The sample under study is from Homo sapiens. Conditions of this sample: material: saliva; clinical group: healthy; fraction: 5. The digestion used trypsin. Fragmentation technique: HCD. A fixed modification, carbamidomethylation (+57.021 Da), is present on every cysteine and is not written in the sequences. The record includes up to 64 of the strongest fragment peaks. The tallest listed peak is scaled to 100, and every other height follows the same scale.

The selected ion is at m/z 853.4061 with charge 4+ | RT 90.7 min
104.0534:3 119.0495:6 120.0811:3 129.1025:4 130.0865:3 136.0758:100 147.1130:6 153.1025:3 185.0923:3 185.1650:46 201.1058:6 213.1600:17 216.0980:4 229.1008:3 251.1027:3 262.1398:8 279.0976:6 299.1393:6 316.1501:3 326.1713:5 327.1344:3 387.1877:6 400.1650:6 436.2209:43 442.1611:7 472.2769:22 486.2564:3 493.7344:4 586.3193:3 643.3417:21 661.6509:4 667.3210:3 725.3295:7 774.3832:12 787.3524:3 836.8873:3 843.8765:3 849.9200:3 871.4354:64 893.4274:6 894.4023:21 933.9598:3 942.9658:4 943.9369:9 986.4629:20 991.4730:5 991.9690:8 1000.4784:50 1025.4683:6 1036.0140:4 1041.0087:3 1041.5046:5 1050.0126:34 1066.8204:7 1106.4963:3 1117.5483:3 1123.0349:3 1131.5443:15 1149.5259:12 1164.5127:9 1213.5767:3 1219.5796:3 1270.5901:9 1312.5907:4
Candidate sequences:
1) VITNFNSAHDTDRNLSVDVYYDPMGNPLDK [firm]
Formula: C148H224N40O51S
Calculated mass: 3409.5885 Da
Precursor mass error: +2.0 ppm
Backbone bonds with an ion: 15 of 29
From protein: Protein-glutamine gamma-glutamyltransferase E (TGM3, Q08188)
Location: 293-322
Species: Homo sapiens
Precursor neutral mass: 3409.595 Da
What each peak is:
104.0534 3 imm. M
119.0495 6 ?
120.0811 3 imm. F
129.1025 4 y1-H2O
130.0865 3 y1-NH3
136.0758 100 imm. Y
147.1130 6 y1
153.1025 3 ?
185.0923 3 ?
185.1650 46 a2
201.1058 6 internal-PM-CO
213.1600 17 b2
216.0980 4 internal-TN
229.1008 3 internal-PM
251.1027 3 internal-YD-CO
262.1398 8 y2
279.0976 6 internal-YD
299.1393 6 internal-YY-CO
316.1501 3 ?
326.1713 5 internal-PLD
327.1344 3 internal-YY
387.1877 6 ?
400.1650 6 internal-PMGN
436.2209 43 y8^2
442.1611 7 internal-YYD
472.2769 22 y4
486.2564 3 ?
493.7344 4 y9^2
586.3193 3 y5
643.3417 21 y6
661.6509 4 ?
667.3210 3 b18^3
725.3295 7 ?
774.3832 12 y7
787.3524 3 ?
836.8873 3 ?
843.8765 3 ?
849.9200 3 b15^2
871.4354 64 y8
893.4274 6 b16^2
894.4023 21 ?
933.9598 3 b17-H2O^2
942.9658 4 b17^2
943.9369 9 ?
986.4629 20 y9
991.4730 5 b18-H2O^2
991.9690 8 b18-NH3^2
1000.4784 50 b18^2
1025.4683 6 ?
1036.0140 4 ?
1041.0087 3 b19-H2O^2
1041.5046 5 b19-NH3^2
1050.0126 34 b19^2
1066.8204 7 y28^3
1106.4963 3 ?
1117.5483 3 ?
1123.0349 3 b20-NH3^2
1131.5443 15 b20^2
1149.5259 12 y10
1164.5127 9 ?
1213.5767 3 ?
1219.5796 3 ?
1270.5901 9 b22^2
1312.5907 4 y11